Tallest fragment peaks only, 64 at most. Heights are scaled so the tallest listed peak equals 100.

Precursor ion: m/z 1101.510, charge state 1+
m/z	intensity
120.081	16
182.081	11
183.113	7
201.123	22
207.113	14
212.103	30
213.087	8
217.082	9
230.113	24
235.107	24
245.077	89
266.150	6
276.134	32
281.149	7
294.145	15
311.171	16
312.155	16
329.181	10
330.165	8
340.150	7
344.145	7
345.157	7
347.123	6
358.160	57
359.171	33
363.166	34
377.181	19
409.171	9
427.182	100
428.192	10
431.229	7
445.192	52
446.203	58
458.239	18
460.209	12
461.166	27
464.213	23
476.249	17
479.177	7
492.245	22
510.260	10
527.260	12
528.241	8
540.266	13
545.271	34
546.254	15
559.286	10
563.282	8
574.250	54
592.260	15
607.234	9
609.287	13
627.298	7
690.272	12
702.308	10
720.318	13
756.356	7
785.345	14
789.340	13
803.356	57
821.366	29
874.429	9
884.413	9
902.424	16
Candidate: DEISFQTVY
Chance of being right: 99%
Runners-up: none found
Modifications: none | Elemental formula: C50H72N10O18 | Matched intensity: 69%
Ion assignments:
  182.081 y1
  281.149 y2
  510.260 y4
  245.077 b2
  358.160 b3
  445.192 b4
  592.260 b5
  720.318 b6
  821.366 b7
  492.245 y4-H2O
  427.182 b4-H2O
  574.250 b5-H2O
  702.308 b6-H2O
  803.356 b7-H2O
  902.424 b8-H2O
  217.082 a2
  330.165 a3
  183.113 int. IS-H2O
  201.123 int. IS
  207.113 int. SF-CO
  212.103 int. QT-H2O
  230.113 int. QT
  235.107 int. SF
  276.134 int. FQ
  311.171 int. QTV-H2O
  329.181 int. QTV
  345.157 int. SFQ-H2O
  359.171 int. FQT-H2O
  363.166 int. SFQ
  377.181 int. FQT
  464.213 int. SFQT
  476.249 int. ISFQ
  120.081 imm(F)

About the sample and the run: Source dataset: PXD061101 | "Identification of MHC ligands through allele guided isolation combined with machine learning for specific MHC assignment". The sample material stems from Homo sapiens. Conditions of this sample: strain: LP-1; material: cell line MHC class I immunopeptides; extract: sequential acetonitrile elution (mix). Protease digestion: not performed. Measured on Q Exactive (HCD).